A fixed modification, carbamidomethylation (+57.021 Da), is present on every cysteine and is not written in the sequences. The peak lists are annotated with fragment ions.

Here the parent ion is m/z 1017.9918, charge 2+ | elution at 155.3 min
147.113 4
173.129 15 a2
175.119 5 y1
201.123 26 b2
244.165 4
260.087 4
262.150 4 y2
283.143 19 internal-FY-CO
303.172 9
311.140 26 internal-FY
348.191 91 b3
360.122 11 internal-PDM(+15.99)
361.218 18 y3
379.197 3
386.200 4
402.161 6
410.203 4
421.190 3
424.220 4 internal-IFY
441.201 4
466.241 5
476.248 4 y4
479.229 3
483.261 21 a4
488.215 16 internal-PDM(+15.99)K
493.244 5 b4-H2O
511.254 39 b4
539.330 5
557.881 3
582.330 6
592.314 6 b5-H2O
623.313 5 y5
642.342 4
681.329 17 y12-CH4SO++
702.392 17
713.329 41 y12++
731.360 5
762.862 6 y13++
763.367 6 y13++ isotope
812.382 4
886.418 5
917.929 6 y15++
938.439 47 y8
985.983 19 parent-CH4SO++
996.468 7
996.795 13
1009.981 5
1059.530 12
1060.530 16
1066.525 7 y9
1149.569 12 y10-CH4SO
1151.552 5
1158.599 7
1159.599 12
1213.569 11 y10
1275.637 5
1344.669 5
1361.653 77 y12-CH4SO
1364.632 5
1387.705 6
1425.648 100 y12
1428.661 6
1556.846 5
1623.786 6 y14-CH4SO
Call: SIFYVPDM(+15.99)KPSMFDVSR (confident, 99%)
Precursor mass error: +4.9 ppm
Bond coverage: 12 of 16
Organism: Homo sapiens
Observed mass: 2033.969 Da

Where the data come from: Sample origin: Homo sapiens. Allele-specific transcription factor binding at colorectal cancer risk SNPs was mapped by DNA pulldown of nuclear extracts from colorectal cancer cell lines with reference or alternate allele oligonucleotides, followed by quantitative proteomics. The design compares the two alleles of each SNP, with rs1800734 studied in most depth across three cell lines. Conditions of this sample: strain: LoVo. The proteins had been digested by trypsin. Which fragmentation method? HCD.